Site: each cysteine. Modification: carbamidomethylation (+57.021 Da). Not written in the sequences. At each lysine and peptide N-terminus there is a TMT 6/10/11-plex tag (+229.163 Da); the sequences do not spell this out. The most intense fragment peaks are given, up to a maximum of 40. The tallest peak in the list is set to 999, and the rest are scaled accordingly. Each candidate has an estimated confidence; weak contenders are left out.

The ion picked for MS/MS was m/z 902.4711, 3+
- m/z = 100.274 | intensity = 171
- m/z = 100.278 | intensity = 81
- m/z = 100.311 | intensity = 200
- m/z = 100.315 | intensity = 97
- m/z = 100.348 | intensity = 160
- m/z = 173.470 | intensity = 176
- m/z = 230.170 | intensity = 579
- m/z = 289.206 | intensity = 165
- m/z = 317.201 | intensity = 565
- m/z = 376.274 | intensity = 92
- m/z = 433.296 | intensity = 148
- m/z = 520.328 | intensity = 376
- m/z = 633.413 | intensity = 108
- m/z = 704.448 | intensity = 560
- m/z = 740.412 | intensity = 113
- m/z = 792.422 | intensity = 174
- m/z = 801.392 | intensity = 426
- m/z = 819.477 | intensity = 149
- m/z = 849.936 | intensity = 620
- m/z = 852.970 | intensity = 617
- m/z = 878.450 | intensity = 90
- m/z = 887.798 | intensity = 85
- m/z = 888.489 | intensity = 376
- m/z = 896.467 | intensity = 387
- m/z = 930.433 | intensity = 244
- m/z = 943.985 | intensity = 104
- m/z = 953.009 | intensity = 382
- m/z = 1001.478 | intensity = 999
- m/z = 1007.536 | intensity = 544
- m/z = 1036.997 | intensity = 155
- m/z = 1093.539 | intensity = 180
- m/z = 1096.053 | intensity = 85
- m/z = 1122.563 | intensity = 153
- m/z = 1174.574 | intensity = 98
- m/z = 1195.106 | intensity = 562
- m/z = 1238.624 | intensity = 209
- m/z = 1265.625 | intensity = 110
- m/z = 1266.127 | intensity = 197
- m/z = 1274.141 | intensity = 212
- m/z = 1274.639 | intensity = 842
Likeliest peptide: SPTGNDEAPQKDGMDAISGK, almost certain, 99%
Modifications: only the fixed ones; Molecular formula: C105[13C]12H192N27[15N]3O40S; Calculated mass: 2704.3946 Da; Precursor error: -1.2 ppm; Cleavages seen: 15 of 19; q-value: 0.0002; Protein's organism: Chaetomium thermophilum; Neutral mass: 2704.391 Da; Stretches of unproven order: P2-T3, G4-D6, P9-Q10
Annotation: whole tag = 230.17, a1 = 289.21, b1 = 317.20, y1 = 376.27, y2 = 433.30, y3 = 520.33, y4 = 633.41, y5 = 704.45, y10++ = 740.41, b11++ = 792.42, b6 = 801.39, y6 = 819.48, b12++ = 849.94, y12++ = 852.97, b13++ = 878.45, y13++ = 888.49, precursor-H2O+++ = 896.47, b7 = 930.43, y14++ = 953.01, b8 = 1001.48, y8 = 1007.54, b16++ = 1037.00, b17++ = 1093.54, y17++ = 1096.05, y9 = 1122.56, y19++ = 1195.11

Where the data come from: The sample was sourced from Thermochaetoides thermophila. Sample details: strain: CGMCC 3.17990; material: mycelium; medium: CCM medium; time: 3 days growth; temperature: 30, 50 and 55 °C mixed in one TMT set; fraction: 10. The peptides come from proteins digested with trypsin. Acquired on Q Exactive Plus with HCD.